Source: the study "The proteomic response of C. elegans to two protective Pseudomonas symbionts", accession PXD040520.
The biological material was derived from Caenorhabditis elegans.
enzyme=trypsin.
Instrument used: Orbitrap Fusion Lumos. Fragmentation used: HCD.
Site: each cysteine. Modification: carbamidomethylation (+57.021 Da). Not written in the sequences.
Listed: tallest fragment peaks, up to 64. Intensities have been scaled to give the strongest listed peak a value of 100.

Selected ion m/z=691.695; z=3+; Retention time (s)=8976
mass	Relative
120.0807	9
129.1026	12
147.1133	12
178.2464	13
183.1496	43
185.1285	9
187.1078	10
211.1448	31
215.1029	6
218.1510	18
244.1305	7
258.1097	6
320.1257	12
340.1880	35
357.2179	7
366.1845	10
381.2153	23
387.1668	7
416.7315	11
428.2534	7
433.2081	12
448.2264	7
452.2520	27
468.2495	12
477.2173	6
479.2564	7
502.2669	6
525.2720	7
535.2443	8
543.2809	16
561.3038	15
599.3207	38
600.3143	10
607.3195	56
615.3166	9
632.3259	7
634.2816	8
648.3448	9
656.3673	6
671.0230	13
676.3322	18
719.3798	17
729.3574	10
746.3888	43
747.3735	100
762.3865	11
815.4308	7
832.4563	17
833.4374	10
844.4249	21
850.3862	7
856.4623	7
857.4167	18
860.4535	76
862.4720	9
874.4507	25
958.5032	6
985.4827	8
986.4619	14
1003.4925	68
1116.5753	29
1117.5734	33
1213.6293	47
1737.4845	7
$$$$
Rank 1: LADKDGFIPLEQFFAYAK
Confidence: secure
PTMs: none; Calculated mass: 2072.0619 Da; Backbone bonds with an ion: 14 of 17; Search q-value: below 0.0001; Protein: Histidine phosphatase family protein (acp-6, Q9GUF2); Organism: Caenorhabditis elegans; Measured neutral mass: 2072.063 Da; Residues whose order the peaks leave open: L1-A2, D3-K4, G6-F7
Interpreted peaks: 747.3735: b7; 860.4535: b8; 1003.4925: y8; 607.3195: y10++; 1213.6293: y10; 183.1496: IP-CO internal; 746.3888: y6; 599.3207: y5; 340.1880: PLE internal; 1117.5734: y9 isotope; 211.1448: IP internal; 1116.5753: y9; 452.2520: y4; 874.4507: y7; 381.2153: y3; 218.1510: y2; 857.4167: y7-NH3; 719.3798: a7; 832.4563: a8; 543.2809: b5; 986.4619: y8-NH3; 320.1257: DGF internal; 433.2081: DGFI internal; 147.1133: y1; 129.1026: y1-H2O; 468.2495: PLEQ internal; 762.3865: PLEQFF internal; 366.1845: FFA internal; 729.3574: b7-H2O; 600.3143: b11++; 615.3166: PLEQF internal; 120.0807: Imm-F; 185.1285: b2; 985.4827: y8-H2O; 244.1305: DK internal; 428.2534: b4; 479.2564: b9++; 525.2720: b5-H2O; 258.1097: EQ internal